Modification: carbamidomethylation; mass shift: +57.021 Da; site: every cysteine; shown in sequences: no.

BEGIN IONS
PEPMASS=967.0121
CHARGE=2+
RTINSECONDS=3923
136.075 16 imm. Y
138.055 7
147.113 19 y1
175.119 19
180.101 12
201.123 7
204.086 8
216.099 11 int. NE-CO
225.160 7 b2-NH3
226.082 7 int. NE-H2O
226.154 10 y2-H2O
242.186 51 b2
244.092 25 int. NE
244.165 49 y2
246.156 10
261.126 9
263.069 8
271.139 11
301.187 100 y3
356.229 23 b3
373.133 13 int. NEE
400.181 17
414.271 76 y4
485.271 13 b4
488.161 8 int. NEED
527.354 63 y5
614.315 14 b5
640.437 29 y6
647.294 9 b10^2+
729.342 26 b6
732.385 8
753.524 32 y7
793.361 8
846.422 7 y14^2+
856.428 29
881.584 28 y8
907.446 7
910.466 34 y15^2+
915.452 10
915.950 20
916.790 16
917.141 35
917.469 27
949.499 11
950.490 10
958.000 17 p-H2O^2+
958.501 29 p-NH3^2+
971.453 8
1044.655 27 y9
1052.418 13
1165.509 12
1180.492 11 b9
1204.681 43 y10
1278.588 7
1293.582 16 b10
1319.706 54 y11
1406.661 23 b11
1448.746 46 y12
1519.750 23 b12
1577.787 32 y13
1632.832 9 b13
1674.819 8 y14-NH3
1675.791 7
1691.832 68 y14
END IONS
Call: LKNEEDCYQLIILGPK (prob. 99%)
Modified residues: only the fixed ones
Chemical formula: C86H141N21O27S
Theoretical neutral mass: 1932.0026 Da
Observed mass: 1932.010 Da
Order taken from the database: none

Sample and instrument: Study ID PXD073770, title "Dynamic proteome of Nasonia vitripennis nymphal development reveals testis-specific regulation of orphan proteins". Sample organism: Nasonia vitripennis. Cleaved with trypsin. Which instrument? Q Exactive HF.